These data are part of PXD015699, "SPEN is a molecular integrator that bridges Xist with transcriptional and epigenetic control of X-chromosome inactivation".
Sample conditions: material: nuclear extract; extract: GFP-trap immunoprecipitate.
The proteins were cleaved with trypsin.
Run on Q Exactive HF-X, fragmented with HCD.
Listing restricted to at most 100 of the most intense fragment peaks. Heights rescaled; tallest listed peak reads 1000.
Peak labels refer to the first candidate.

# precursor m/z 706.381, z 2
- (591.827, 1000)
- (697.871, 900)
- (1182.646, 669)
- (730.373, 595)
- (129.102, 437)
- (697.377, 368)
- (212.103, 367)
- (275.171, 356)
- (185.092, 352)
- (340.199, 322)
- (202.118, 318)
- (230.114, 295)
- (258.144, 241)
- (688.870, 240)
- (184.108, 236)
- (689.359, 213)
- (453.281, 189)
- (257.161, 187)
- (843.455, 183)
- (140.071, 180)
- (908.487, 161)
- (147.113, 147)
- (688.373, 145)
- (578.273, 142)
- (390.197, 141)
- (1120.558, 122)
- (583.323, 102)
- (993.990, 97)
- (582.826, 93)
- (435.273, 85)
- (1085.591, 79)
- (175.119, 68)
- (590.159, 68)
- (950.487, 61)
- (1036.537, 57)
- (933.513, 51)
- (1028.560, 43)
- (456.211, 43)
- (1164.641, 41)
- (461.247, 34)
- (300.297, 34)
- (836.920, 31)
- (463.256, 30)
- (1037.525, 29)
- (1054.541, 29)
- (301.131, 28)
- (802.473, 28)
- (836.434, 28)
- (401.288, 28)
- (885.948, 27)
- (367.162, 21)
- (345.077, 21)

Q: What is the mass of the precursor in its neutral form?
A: Neutral mass = 2 × (m/z − 1.00728) = 1410.747 Da.

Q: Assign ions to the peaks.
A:
129.102  y1-H2O
147.113  y1
202.118  a2
212.103  b2-H2O
230.114  b2
257.161  y2-H2O
258.144  y2-NH3
275.171  y2
340.199  internal PGGK
367.162  b4-NH3
390.197  y3
453.281  internal PGGKL
456.211  internal PKDD
582.826  y11-H2O++
583.323  y11-H2O++ iso1
591.827  y11++
697.377  prec-H2O++
697.871  prec-NH3++
730.373  y6
843.455  y7
1085.591  y10
1120.558  b11-NH3
1164.641  y11-H2O
1182.646  y11

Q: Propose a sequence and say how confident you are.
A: QTPGGKLPKDDQK
Probability: 99%
Alternatives: -